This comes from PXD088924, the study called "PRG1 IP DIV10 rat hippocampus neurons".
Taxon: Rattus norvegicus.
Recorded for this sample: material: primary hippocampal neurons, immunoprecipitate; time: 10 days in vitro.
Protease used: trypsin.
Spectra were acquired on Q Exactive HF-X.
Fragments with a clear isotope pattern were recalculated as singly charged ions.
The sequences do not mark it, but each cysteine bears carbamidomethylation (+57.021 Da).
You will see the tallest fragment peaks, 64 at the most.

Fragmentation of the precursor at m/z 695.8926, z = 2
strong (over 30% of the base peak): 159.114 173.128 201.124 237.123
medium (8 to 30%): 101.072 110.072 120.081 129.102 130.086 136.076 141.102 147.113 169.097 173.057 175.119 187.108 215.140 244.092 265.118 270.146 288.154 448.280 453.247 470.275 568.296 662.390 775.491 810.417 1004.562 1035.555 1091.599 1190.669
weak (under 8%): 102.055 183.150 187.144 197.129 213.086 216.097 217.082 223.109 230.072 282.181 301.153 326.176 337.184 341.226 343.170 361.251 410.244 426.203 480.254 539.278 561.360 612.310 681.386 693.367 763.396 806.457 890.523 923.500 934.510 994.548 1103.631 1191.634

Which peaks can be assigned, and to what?
173.128: a2
201.124: b2
1091.599: y10
110.072: immonium H
453.247: y8-H2O++
175.119: y1
1190.669: y11
810.417: y7
568.296: y5
681.386: y6
923.500: y8
102.055: immonium E
282.181: b3-H2O
994.548: y9

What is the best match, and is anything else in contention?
{"SIVPALEIANAHR": "99%"}